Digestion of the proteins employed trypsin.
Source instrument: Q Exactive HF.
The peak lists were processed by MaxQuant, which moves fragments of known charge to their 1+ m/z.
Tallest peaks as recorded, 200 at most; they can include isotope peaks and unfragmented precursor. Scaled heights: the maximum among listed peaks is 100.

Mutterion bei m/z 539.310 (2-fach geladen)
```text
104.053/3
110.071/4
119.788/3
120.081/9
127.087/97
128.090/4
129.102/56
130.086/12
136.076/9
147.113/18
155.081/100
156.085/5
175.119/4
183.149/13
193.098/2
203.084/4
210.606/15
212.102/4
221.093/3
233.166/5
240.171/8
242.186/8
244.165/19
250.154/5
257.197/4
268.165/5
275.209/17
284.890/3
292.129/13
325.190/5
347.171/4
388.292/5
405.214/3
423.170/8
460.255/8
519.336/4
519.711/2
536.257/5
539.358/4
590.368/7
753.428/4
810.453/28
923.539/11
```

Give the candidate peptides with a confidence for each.
GPLGYAMIKK
Estimated probability: 99%
Competing matches: none found

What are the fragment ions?
imm M (104.05) | a2 (127.09) | a2 isotope (128.09) | y1-H2O (129.10) | y1-NH3 (130.09) | imm Y (136.08) | y1 (147.11) | b2 (155.08) | b2 isotope (156.09) | internal-GY-CO (193.10) | internal-AM (203.08) | internal-GY (221.09) | a3 (240.17) | internal-IK (242.19) | b3-H2O (250.15) | y2-H2O (257.20) | b3 (268.17) | y2 (275.21) | internal-GYA (292.13) | b4 (325.19) | y3 (388.29) | internal-LGYA (405.21) | internal-GYAM (423.17) | y4 (519.34) | y5 (590.37) | y6 (753.43) | y7 (810.45) | y8 (923.54)

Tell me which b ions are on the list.
b2, b3 and b4.

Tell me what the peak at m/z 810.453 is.
The peak at m/z 810.453 is the ion y7, which here means the last 7 residues (GYAMIKK), charge 1+.